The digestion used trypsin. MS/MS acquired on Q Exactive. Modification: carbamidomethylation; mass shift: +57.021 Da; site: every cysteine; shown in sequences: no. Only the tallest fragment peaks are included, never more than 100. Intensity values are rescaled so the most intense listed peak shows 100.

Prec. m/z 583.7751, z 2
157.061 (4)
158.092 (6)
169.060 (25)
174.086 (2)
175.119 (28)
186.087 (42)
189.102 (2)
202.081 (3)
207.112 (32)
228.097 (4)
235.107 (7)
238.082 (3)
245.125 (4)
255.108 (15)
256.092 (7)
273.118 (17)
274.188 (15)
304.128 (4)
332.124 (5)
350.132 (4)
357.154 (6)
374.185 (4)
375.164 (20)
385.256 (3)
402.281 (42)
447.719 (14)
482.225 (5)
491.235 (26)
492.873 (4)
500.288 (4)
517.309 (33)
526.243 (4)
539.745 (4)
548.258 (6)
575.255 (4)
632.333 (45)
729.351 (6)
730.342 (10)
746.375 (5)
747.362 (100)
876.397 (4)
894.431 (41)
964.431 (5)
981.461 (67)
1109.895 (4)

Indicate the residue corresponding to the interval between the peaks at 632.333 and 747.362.
Subtraction gives 115.029, which matches the residue mass of aspartate (D) (115.027).

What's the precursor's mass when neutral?
1165.536 Da, from (m/z − 1.00728) × 2.

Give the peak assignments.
{"158.09": "a2", "169.06": "b2-NH3", "174.09": "NS-CO internal", "175.12": "y1", "186.09": "b2", "202.08": "NS internal", "207.11": "SF-CO internal", "235.11": "SF internal", "245.13": "a3", "255.11": "b3-H2O", "256.09": "b3-NH3", "273.12": "b3", "274.19": "y2", "332.12": "SFD-H2O internal", "350.13": "SFD internal", "374.19": "y6++", "385.26": "y3-NH3", "402.28": "y3", "447.72": "y7++", "482.23": "y8-H2O++", "491.24": "y8++", "517.31": "y4", "539.75": "y9-NH3++", "548.26": "y9++", "632.33": "y5", "729.35": "y6-H2O", "730.34": "y6-NH3", "747.36": "y6", "894.43": "y7", "964.43": "y8-NH3", "981.46": "y8"}

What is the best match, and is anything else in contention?
ANSFDDDKVR
Assignment confidence: very strong, 99%

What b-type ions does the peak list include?
b2 and b3.

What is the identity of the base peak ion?
That peak, m/z 747.362, is y6: the last 6 residues (DDDKVR), charge 1+.